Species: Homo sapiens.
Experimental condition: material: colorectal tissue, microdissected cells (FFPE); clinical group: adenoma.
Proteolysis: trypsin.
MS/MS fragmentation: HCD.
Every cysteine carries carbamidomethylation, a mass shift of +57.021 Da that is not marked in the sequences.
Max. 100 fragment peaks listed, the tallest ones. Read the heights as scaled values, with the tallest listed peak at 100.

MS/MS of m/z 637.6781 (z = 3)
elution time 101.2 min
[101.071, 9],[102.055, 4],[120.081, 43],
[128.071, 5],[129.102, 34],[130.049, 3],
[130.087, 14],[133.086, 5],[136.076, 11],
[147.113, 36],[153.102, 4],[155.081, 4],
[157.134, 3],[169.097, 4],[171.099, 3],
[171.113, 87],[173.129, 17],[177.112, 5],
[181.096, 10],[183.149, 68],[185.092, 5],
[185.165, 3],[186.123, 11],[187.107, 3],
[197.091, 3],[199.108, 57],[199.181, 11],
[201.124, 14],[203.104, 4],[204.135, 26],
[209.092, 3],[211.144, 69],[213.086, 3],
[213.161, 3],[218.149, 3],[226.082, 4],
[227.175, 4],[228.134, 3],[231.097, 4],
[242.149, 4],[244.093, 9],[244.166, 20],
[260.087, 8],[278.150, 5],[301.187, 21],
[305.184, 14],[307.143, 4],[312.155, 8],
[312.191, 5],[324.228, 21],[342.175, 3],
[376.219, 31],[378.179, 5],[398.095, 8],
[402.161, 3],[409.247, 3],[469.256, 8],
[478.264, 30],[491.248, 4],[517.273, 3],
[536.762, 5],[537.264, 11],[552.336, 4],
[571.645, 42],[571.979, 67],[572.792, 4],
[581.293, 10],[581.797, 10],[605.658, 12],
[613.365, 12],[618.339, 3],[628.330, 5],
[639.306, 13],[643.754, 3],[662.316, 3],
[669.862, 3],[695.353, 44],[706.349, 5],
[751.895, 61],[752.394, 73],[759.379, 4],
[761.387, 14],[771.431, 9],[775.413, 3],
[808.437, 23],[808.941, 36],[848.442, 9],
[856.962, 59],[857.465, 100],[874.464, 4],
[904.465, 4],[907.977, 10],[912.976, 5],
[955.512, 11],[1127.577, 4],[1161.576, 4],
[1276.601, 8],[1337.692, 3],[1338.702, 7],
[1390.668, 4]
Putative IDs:
1. PTPLILDEQGRTVDATGK | 98%
Elemental formula: C82H139N23O29
Monoisotopic mass: 1910.0109 Da
Observed mass: 1910.012 Da
Peak labels: 857.47 -> y(16)(2+) isotope, 171.11 -> a(2), 752.39 -> y(14)(2+) isotope, 571.98 -> y(16)(3+) isotope, 751.90 -> y(14)(2+), 856.96 -> y(16)(2+), 199.11 -> b(2), 695.35 -> y(13)(2+), 571.65 -> y(16)(3+), 147.11 -> y(1), 808.94 -> y(15)(2+) isotope, 129.10 -> y(1)-H2O, 376.22 -> y(4), 204.14 -> y(2), 808.44 -> y(15)(2+), 324.23 -> int PLI, 130.09 -> y(1)-NH3, 305.18 -> y(3), 186.12 -> y(2)-H2O, 181.10 -> b(2)-H2O, 581.80 -> y(11)(2+) isotope, 581.29 -> y(11)(2+), 101.07 -> immonium Q, 848.44 -> y(16)-NH3(2+), 312.19 -> int TPL, 278.15 -> b(3)-H2O, 1161.58 -> y(11), 491.25 -> y(5), 552.34 -> int PLILD, 102.06 -> immonium E, 187.11 -> y(2)-NH3, 409.25 -> b(4)